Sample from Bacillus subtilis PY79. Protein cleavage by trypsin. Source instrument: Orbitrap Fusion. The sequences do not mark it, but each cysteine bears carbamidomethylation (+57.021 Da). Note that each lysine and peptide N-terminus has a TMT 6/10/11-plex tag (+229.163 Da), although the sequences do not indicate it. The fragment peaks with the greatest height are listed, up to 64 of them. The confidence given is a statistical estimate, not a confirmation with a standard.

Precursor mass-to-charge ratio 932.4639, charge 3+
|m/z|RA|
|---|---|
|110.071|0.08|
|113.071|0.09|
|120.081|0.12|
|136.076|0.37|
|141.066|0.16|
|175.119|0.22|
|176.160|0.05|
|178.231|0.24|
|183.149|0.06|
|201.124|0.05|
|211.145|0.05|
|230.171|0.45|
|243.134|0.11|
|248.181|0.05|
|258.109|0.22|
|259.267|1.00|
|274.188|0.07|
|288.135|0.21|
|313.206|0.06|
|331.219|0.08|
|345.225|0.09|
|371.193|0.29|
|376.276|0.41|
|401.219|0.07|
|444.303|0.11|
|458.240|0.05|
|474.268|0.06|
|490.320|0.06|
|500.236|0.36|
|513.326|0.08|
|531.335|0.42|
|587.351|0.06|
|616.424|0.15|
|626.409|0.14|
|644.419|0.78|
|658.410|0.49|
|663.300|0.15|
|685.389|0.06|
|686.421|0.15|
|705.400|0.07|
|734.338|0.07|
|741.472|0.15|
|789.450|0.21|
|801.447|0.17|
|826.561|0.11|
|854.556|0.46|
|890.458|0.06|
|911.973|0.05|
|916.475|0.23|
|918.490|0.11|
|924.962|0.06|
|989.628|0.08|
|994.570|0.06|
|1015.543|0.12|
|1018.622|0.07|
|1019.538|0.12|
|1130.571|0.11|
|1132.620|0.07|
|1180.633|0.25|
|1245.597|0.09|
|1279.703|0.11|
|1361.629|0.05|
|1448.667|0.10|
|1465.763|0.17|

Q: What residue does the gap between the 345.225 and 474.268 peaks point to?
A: The distance between the peaks is 129.043, which fits the residue mass of glutamate (E), 129.043.

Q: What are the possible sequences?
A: TLSLPLYPSM[Oxidation]SDDDVDDVIEAVR
Confidence: near certain, 99%

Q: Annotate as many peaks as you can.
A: 175.119 = y1 | 274.188 = y2 | 345.225 = y3 | 474.268 = y4 | 587.351 = y5 | 686.421 = y6 | 801.447 = y7 | 916.475 = y8 | 1015.543 = y9 | 1130.571 = y10 | 1245.597 = y11 | 331.219 = b1 | 444.303 = b2 | 531.335 = b3 | 644.419 = b4 | 741.472 = b5 | 854.556 = b6 | 513.326 = b3-H2O | 626.409 = b4-H2O | 616.424 = a4 | 826.561 = a6 | 136.076 = Y immonium | 230.171 = cleaved tag

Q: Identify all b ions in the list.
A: b1, b2, b3, b4, b5 and b6.

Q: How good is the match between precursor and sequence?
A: Using the theoretical m/z of 932.4668, one obtains an error of -3.1 ppm.